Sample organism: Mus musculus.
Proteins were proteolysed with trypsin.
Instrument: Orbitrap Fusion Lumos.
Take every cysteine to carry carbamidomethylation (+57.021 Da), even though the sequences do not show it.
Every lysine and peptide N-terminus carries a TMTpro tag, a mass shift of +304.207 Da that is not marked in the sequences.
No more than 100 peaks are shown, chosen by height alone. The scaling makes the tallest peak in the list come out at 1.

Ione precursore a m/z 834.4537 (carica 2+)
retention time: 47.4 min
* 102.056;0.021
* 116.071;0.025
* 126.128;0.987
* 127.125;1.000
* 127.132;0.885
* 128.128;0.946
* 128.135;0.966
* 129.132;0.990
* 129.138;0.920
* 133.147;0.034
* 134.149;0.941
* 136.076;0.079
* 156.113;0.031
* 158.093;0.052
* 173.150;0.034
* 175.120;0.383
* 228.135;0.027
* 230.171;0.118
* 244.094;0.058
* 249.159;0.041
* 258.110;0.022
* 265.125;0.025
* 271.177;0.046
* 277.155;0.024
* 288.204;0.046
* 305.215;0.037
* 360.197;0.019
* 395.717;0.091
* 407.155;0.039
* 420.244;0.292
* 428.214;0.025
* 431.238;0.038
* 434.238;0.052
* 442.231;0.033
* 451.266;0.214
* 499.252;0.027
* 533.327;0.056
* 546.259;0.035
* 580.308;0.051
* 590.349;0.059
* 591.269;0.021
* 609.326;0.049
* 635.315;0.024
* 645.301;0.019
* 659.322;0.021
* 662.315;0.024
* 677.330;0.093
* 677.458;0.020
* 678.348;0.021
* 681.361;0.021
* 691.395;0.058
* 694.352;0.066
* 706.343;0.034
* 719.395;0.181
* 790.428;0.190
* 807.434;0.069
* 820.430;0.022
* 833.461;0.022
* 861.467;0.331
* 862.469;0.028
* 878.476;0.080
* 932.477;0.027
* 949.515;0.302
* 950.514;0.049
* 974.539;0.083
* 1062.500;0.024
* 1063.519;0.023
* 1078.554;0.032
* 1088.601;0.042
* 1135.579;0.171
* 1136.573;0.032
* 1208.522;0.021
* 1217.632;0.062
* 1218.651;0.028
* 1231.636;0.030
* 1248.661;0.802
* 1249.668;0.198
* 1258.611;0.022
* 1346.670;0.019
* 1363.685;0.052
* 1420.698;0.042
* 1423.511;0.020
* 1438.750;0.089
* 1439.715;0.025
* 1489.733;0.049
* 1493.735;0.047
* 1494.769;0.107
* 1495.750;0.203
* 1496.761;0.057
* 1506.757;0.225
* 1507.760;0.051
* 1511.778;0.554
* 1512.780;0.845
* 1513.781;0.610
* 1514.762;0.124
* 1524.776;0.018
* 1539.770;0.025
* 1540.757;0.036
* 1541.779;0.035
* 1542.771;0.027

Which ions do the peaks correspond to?
175.120 y1; 288.204 y2; 451.266 y3; 580.308 y4; 694.352 y5; 807.434 y6; 878.476 y7; 949.515 y8; 1078.554 y9; 1135.579 y10; 1248.661 y11; 420.244 b1; 533.327 b2; 590.349 b3; 719.395 b4; 790.428 b5; 861.467 b6; 974.539 b7; 1088.601 b8; 1217.632 b9; 158.093 y1-NH3; 271.177 y2-NH3; 434.238 y3-NH3; 677.330 y5-NH3; 932.477 y8-NH3; 1231.636 y11-NH3; 1363.685 b10-NH3; 691.395 a4; 228.135 internal LN; 244.094 internal NE; 249.159 internal YL-CO; 258.110 internal GEA; 277.155 internal YL; 407.155 internal NEY; 428.214 internal ALNE; 102.056 imm. E; 136.076 imm. Y; 305.215 tag ion; 126.128 reporter; 127.125 reporter; 127.132 reporter; 128.128 reporter; 128.135 reporter; 129.132 reporter; 129.138 reporter; 133.147 reporter; 134.149 reporter; 862.469 b6 M+1; 950.514 y8 M+1; 1136.573 y10 M+1; 1249.668 y11 M+1

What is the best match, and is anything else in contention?
#1 DLGEAALNEYLR, probability 99%

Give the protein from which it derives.
Cytosolic 10-formyltetrahydrofolate dehydrogenase (Aldh1l1, Q8R0Y6), residues 883 to 894.